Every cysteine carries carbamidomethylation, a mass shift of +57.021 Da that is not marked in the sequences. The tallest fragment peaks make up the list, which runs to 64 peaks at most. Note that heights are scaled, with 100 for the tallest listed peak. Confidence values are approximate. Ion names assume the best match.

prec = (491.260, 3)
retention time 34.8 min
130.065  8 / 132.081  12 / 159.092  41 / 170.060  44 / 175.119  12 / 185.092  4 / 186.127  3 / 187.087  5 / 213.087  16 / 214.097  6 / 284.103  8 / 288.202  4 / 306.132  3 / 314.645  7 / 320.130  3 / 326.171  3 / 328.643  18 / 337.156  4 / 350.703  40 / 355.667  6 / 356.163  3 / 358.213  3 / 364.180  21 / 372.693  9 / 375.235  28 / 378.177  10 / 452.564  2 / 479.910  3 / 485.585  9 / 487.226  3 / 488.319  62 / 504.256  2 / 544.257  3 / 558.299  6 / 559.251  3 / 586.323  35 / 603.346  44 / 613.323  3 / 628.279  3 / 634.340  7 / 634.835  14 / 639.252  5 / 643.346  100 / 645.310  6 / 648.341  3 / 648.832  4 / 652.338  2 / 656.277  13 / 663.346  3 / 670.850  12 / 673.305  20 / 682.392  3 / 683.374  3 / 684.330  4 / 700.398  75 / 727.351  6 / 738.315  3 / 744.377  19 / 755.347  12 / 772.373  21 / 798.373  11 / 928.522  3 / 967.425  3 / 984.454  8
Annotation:
* 175.119 = y1+ +R
* 288.202 = y2+ +I
* 375.235 = y3+ +S
* 488.319 = y4+ +I
* 603.346 = y5+ +D
* 700.398 = y6+ +P
* 350.703 = y6++
* 586.323 = y10++
* 643.346 = y11++ +N
* 544.257 = b4+
* 673.305 = b5+ +E
* 337.156 = b5++
* 772.373 = b6+ +V
* 984.454 = b8+ +PD
* 682.392 = y6-H2O+
* 683.374 = y6-NH3+
* 634.340 = y11-H2O++
* 634.835 = y11-NH3++
* 284.103 = b2-NH3+
* 656.277 = b5-NH3+
* 328.643 = b5-NH3++
* 755.347 = b6-NH3+
* 378.177 = b6-NH3++
* 967.425 = b8-NH3+
* 645.310 = a5+
* 744.377 = a6+
* 485.585 = precursor-NH3+++
* 185.092 = internal-PD-CO
* 213.087 = internal-PD
* 326.171 = internal-EVP
* 487.226 = internal-NSRE
* 159.092 = W immonium
Peptide: WNSREVPDISIR
Confidence: 99%
Competing matches: none
PTMs: none; Elemental formula: C64H102N20O20

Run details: Spectra were acquired by HCD fragmentation. Sample: chemically synthesised peptides.